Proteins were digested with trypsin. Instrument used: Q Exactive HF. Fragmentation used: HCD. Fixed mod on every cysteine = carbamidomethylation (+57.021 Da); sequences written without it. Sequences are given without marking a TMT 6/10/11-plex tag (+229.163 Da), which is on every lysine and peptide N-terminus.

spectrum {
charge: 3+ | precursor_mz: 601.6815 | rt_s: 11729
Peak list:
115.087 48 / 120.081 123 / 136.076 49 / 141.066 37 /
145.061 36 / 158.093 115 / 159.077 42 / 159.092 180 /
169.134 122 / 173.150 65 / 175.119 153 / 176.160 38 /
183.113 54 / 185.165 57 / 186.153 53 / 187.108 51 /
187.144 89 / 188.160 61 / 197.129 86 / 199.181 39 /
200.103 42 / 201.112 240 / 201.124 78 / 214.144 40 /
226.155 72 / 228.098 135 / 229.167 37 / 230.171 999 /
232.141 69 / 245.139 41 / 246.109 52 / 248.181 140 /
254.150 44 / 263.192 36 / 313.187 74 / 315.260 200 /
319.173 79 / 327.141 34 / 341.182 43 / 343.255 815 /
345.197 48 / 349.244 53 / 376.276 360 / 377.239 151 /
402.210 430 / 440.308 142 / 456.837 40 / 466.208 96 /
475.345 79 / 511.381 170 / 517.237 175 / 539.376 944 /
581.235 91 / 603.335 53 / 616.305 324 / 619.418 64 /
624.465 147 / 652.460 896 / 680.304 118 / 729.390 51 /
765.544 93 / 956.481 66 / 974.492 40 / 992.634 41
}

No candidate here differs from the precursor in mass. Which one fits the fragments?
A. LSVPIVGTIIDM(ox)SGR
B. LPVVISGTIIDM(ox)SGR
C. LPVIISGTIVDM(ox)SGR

Which one? C, LPVIISGTIVDM(ox)SGR. How many b and y ions does each candidate match? 6 for A, 8 for B and 11 for C.

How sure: almost certain, 99%
Peak identities:
175.119 y1
232.141 y2
319.173 y3
466.208 y4
581.235 y5
680.304 y6
343.255 b1
440.308 b2
539.376 b3
652.460 b4
765.544 b5
158.093 y1-NH3
402.210 y4-CH4SO
517.237 y5-CH4SO
616.305 y6-CH4SO
729.390 y7-CH4SO
974.492 y10-CH4SO
992.634 b8-H2O
315.260 a1
511.381 a3
624.465 a4
141.066 int GT-H2O
145.061 int SG
159.077 int GT
169.134 int PV-CO
183.113 int IS-H2O
197.129 int PV
201.124 int IS
228.098 int SGT-H2O
246.109 int SGT
230.171 whole tag